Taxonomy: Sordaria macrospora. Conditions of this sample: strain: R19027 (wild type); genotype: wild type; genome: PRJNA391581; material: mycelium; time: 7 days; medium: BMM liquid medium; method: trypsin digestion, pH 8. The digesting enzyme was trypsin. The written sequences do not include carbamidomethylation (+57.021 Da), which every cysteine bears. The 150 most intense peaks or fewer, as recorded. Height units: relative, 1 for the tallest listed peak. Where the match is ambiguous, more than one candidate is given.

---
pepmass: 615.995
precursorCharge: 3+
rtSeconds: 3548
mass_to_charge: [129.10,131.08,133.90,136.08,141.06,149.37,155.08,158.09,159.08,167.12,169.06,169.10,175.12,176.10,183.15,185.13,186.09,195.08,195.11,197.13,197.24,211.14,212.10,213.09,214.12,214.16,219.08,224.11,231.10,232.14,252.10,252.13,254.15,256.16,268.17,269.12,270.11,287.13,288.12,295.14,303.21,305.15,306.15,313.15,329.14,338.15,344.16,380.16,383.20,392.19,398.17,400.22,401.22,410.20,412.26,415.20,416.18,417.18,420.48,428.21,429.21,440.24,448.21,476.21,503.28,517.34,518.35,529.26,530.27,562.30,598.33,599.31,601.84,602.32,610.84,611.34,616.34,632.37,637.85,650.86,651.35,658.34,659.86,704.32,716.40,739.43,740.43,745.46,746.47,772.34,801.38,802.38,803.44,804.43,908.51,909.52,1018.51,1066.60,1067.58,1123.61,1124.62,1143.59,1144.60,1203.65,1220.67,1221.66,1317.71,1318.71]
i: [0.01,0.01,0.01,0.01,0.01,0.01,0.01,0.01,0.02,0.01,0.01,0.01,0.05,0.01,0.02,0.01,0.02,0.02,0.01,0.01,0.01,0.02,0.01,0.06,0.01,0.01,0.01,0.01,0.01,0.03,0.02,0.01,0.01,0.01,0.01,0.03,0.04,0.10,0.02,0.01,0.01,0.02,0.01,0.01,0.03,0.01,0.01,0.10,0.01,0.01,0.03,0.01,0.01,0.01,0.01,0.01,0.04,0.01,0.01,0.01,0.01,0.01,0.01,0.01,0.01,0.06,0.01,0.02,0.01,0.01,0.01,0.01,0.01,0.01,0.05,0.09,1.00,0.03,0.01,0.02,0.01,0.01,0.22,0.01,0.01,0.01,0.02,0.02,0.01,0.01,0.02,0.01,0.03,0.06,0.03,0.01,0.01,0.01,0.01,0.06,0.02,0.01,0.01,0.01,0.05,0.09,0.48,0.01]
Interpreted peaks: y(1) at 175.12, y(2) at 303.21, y(4) at 517.34, y(5) at 632.37, y(6) at 745.46, y(7) at 908.51, y(9) at 1066.60, y(10) at 1123.61, y(10)(2+) at 562.30, y(11) at 1220.67, y(11)(2+) at 610.84, y(12) at 1317.71, b(2) at 231.10, b(3) at 288.12, b(4) at 416.18, b(5) at 529.26, y(1)-17 at 158.09, y(11)-17 at 1203.65, y(11)-18(2+) at 601.84, y(11)-17(2+) at 602.32, y(12)-17(2+) at 650.86, b(2)-18 at 213.09, b(3)-18 at 270.11, b(4)-18 at 398.17, internal-TG-28 at 131.08, internal-TG-18 at 141.06, internal-PG at 155.08, internal-TG at 159.08, internal-PP-28 at 167.12, internal-IP-28 at 183.15, internal-GQ at 186.09, internal-PP at 195.11, internal-IP at 211.14, internal-PGG at 212.10, internal-TGQ-18 at 269.12, internal-TGQ at 287.13, internal-PGGT at 313.15, internal-TGQI at 400.22, internal-PPGGT at 410.20, internal-PGGTY at 476.21, immonium Y at 136.08, internal-TGQI 13C at 401.22, b(4) 13C at 417.18, y(4) 13C at 518.35, b(5) 13C at 530.27, y(12)-17(2+) 13C at 651.35, y(7) 13C at 909.52, y(10) 13C at 1124.62, y(12) 13C at 1318.71
Sequence: (+42.01)-STGQIPPGGTYLDTLKR
Probability: 99%
Close rivals: none
Modified residues: acetylation on the N-terminus
Bonds covered: 13 of 16
Taxon: Sordaria macrospora
Neutral mass: 1844.963 Da
Stretches of unproven order: S1-T2, G9-T10, T14-L15
Probably mixed in: GGVDVPALEM(+15.99)VK (2+), giving b(3) at 214.12, b(4) at 329.14, b(5) at 428.21, y(7) at 803.44